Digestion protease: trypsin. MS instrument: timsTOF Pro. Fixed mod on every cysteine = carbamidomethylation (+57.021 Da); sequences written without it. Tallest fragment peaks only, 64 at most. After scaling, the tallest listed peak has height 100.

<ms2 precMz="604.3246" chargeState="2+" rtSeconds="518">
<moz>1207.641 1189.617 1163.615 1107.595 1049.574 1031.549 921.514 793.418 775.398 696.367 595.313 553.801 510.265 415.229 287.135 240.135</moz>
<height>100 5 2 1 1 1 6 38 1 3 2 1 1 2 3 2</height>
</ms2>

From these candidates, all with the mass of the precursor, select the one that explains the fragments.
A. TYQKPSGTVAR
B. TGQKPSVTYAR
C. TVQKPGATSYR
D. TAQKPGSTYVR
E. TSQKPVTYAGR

TGQKPSVTYAR, labeled B. Matched b and y ions: 1 for A, 8 for B, 1 for C, 1 for D and 1 for E.

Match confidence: firm, 99%
Ion assignments:
b3: 287.135
b4: 415.229
y4: 510.265
y10^2: 553.801
precursor-18^2: 595.313
y6: 696.367
y7: 793.418
y8: 921.514
y9: 1049.574
precursor: 1207.641